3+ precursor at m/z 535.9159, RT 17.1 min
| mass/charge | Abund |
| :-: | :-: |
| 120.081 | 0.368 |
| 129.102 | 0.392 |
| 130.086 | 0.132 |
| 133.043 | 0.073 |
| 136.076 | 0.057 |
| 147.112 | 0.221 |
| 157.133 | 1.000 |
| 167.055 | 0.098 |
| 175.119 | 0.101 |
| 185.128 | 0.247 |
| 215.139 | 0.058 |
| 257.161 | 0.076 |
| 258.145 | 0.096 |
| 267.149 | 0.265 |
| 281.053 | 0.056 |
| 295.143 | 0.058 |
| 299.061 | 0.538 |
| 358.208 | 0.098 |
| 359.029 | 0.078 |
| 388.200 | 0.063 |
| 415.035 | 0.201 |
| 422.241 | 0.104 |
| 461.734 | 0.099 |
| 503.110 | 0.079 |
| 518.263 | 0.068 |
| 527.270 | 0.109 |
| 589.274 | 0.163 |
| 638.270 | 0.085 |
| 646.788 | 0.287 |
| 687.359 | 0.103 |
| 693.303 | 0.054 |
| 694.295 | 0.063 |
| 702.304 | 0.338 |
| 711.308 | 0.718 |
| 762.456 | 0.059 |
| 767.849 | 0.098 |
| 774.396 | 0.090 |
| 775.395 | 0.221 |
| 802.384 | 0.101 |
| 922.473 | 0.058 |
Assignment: ALEDC[Carbamidomethyl]SKDHQFQK
Certainty: 0.99
Molecular formula: C67H104N20O24S
Share of listed intensity explained: 64%
Bonds covered: 8 of 12
Stretches of unproven order: C5-K7, H9-Q10, F11-Q12
Fragment ions: 120.081 (imm F) | 129.102 (y1-18) | 130.086 (y1-17) | 133.043 (imm C(cam)) | 147.112 (y1) | 157.133 (a2) | 185.128 (b2) | 257.161 (y2-18) | 258.145 (y2-17) | 422.241 (y3) | 589.274 (y9^2+) | 638.270 (y10-17^2+) | 646.788 (y10^2+) | 687.359 (y5) | 702.304 (y11-18^2+) | 711.308 (y11^2+) | 767.849 (y12^2+) | 802.384 (y6)

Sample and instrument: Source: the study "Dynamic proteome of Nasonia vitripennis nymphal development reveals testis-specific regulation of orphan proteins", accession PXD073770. This one is from Nasonia vitripennis. The sample was digested using trypsin. Data acquired on Q Exactive HF.